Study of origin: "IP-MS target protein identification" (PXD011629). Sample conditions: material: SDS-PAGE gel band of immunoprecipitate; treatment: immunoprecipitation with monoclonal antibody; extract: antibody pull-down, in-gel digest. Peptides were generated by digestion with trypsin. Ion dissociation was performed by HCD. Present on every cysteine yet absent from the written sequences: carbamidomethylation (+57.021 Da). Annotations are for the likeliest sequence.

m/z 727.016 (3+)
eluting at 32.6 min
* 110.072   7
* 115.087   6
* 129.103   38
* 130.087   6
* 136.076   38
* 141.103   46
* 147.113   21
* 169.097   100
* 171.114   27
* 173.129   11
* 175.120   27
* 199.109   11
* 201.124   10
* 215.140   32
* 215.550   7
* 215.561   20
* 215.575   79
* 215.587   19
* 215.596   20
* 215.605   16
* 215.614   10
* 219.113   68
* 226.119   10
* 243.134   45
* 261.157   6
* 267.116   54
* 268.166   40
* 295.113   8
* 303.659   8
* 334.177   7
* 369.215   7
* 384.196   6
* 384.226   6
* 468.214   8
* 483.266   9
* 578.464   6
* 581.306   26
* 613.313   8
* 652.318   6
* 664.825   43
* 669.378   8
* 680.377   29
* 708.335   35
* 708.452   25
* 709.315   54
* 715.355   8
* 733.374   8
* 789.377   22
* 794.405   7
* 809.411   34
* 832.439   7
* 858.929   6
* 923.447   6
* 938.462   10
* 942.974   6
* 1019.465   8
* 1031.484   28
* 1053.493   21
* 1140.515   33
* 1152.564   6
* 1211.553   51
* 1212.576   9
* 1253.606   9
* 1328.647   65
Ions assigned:
ion	m/z
y1	147.11
y6	652.32
y7	789.38
y9	1031.48
y12	1328.65
y12^2+	664.83
y13^2+	715.36
y16^2+	858.93
y18^2+	942.97
b2	295.11
y1-18	129.10
y1-17	130.09
a2	267.12
internal-PAV	268.17
internal-PAVT	369.22
imm. H	110.07
imm. Y	136.08
Likeliest peptide: YMPAVTSTPTVNQHETSTSK
Match probability: 90%
Next best: nothing close
PTMs: none | Chemical formula: C92H147N25O34S | Monoisotopic mass: 2178.0263 Da | Backbone bonds with an ion: 8 of 19 | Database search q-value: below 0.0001 | Protein: Pericentriolar material 1 protein (PCM1, Q15154) | Protein positions: 788-807 | Precursor neutral mass: 2178.026 Da | Order not fixed by the main ion series: Y1-M2, P3-A4, V5-S7, P9-V11, N12-Q13, E15-S19